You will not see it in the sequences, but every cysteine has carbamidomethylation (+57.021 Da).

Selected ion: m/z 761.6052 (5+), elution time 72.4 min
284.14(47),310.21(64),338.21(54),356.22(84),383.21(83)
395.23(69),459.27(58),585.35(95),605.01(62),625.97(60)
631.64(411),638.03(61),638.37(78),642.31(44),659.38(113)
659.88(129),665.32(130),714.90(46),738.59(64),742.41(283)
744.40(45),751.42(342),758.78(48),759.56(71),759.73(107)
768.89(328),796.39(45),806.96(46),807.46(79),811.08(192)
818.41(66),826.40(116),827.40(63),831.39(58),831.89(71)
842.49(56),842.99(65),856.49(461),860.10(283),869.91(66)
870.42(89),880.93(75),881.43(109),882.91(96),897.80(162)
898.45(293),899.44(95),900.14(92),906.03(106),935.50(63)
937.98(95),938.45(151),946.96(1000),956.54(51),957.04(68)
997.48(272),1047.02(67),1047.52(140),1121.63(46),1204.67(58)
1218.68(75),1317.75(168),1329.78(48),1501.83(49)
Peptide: VPWVCPRPLVLPSPLVTPGSN[Deamidated]SQERYIQAEREK (confidence 0.85)
Elemental formula: C170H271N47O50S
Precursor error: +1.8 ppm
Matched intensity: 65%
Organism: Homo sapiens
Fragment annotation:
* 768.89 = y12(2+)
* 826.40 = y13(2+)
* 869.91 = y14(2+)
* 898.45 = y15(2+)
* 946.96 = y16(2+)
* 631.64 = y16(3+)
* 997.48 = y17(2+)
* 665.32 = y17(3+)
* 1047.02 = y18(2+)
* 383.21 = b3
* 642.31 = b5
* 1204.67 = b10
* 1317.75 = b11
* 659.38 = b11(2+)
* 1501.83 = b13
* 751.42 = b13(2+)
* 856.49 = b15(2+)
* 906.03 = b16(2+)
* 956.54 = b17(2+)
* 938.45 = y16-NH3(2+)
* 742.41 = b13-H2O(2+)
* 284.14 = int PW
* 310.21 = int PLV
* 395.23 = int LPSP
* 796.39 = int PWVCPR
* 659.88 = b11(2+) M+1
* 870.42 = y14(2+) M+1
* 957.04 = b17(2+) M+1
* 1047.52 = y18(2+) M+1

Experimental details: The sample was obtained from Homo sapiens. Sample conditions: strain: U2OS; treatment: hydroxyurea; time: 2 h; extract: His10-SUMO-2 conjugate purification (denaturing). The protease here was trypsin. Acquired with HCD fragmentation.